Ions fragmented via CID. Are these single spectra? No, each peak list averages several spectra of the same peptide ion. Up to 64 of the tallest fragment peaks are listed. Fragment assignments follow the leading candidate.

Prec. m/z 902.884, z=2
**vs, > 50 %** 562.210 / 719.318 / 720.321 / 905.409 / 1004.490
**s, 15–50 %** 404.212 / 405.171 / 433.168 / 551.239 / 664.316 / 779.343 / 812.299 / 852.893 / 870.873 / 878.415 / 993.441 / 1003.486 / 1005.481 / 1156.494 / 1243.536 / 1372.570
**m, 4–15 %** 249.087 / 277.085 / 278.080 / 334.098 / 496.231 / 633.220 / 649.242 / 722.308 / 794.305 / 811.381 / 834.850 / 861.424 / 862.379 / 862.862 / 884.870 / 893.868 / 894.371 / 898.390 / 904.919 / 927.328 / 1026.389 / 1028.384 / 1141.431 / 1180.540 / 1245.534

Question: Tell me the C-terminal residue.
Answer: Lysine (K)

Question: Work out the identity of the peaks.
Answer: 404.21 = y3; 551.24 = y4; 664.32 = y5; 779.34 = y6; 878.42 = y7; 993.44 = y8; 1156.49 = y9; 1243.54 = y10; 1372.57 = y11; 277.09 = b2; 334.10 = b3; 433.17 = b4; 562.21 = b5; 649.24 = b6; 812.30 = b7; 927.33 = b8; 1026.39 = b9; 1141.43 = b10; 794.31 = b7-18; 249.09 = a2; 405.17 = a4; 870.87 = p-64^2; 893.87 = p-18^2; 894.37 = p-17^2

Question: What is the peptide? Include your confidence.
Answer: M[+15.9949]EGVESYDVDIM[+15.9949]EQK
Estimated confidence: 0.99

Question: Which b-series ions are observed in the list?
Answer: b2, b3, b4, b5, b6, b7, b8, b9 and b10.

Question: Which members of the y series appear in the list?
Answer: y3, y4, y5, y6, y7, y8, y9, y10 and y11.

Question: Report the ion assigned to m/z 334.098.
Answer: m/z 334.098 represents b3, namely the first 3 residues (MEG), charge 1+.